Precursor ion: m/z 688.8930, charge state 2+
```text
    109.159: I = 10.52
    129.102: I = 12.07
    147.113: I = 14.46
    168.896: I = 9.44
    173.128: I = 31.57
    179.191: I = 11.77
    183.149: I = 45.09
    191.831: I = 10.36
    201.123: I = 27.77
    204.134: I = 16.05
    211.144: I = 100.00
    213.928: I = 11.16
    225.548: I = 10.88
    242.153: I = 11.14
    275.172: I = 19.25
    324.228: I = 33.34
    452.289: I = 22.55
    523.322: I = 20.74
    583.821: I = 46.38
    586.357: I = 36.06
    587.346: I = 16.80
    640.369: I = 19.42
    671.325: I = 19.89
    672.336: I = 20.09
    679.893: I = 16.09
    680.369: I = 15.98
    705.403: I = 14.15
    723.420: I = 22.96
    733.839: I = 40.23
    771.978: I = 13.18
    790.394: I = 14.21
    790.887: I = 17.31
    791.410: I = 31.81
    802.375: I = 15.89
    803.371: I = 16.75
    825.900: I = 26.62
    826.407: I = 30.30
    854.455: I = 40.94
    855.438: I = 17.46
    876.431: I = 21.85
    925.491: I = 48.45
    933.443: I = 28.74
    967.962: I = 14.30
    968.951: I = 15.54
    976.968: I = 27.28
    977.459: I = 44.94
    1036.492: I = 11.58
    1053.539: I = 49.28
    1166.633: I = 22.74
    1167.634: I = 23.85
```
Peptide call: PLIQAMHPTLAGK
Probability correct: 0.99
Runners-up: none
Modified residues: none
Monoisotopic mass: 1375.7646 Da
Mass error: +5.0 ppm
Matched intensity: 52%
Bonds covered: 10 of 12
Order taken from the database: P8-L10
Fragment ions: b2+ = 211.144, y10+ = 1053.539, y9+ = 925.491, y11++ = 583.821, a2+ = 183.149, y8+ = 854.455, y6+ = 586.357, b3+ = 324.228, y11+ isotope = 1167.634, y7+ = 723.420, y11+ = 1166.633, b4+ = 452.289, b5+ = 523.322, y12++ = 640.369, y3+ = 275.172, parent-H2O++ = 679.893, y2+ = 204.134, parent-NH3++ = 680.369, y1+ = 147.113, y7-H2O+ = 705.403, y1-H2O+ = 129.102

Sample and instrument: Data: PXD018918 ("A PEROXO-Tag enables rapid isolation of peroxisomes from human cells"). Species of origin: Homo sapiens. Sample details: strain: HEK293T; material: whole-cell lysate; extract: none (whole-cell digest); pool: Control-PEROXO and HA-PEROXO cells combined, high pH fractionated. Proteins were proteolysed with trypsin. The instrument used was Q Exactive HF-X.